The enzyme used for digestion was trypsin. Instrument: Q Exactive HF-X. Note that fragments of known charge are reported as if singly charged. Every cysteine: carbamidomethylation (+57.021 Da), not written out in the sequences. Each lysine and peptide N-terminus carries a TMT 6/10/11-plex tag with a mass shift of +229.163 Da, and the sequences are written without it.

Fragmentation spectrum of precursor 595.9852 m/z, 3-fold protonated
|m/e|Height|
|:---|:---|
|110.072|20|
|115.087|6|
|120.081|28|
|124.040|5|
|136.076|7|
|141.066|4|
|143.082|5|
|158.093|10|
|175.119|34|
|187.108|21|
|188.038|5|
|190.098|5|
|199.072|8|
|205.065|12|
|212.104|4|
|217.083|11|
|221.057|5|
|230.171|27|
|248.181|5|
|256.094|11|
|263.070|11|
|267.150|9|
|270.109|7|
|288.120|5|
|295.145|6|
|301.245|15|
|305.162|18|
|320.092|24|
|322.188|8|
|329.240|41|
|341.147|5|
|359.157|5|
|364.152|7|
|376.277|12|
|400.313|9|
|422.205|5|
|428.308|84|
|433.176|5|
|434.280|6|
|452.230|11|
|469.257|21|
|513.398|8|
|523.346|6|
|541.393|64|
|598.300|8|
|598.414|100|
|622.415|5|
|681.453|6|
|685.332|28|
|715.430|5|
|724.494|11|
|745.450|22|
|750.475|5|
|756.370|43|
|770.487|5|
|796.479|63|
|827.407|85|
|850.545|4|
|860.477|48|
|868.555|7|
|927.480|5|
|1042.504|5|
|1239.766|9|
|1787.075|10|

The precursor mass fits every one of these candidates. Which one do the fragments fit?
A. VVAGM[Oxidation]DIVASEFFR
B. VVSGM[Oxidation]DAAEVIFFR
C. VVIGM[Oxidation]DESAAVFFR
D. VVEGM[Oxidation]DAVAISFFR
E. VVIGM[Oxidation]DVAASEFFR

E, i.e. VVIGM[Oxidation]DVAASEFFR.

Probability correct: 0.99
Assignments: [(598.41, "b4"), (827.41, "y7"), (428.31, "b2"), (541.39, "b3"), (796.48, "b6-64"), (860.48, "b6"), (756.37, "y6"), (329.24, "b1"), (175.12, "y1"), (120.08, "Imm-F"), (685.33, "y5"), (230.17, "cleaved tag"), (320.09, "internal GM[Oxidation]D"), (745.45, "b5"), (469.26, "y3"), (305.16, "y2-17"), (301.25, "a1"), (205.07, "internal GM[Oxidation]"), (452.23, "y3-17"), (263.07, "internal M[Oxidation]D"), (217.08, "internal SE"), (158.09, "y1-17"), (400.31, "a2"), (267.15, "internal FF-28"), (513.40, "a3"), (322.19, "y2"), (199.07, "internal SE-18"), (598.30, "y4"), (270.11, "internal ASE-18"), (364.15, "internal SEF"), (115.09, "internal AA-28"), (681.45, "b5-64"), (295.15, "internal FF"), (288.12, "internal ASE"), (143.08, "internal AA"), (433.18, "internal IGM[Oxidation]D"), (359.16, "internal AASE")]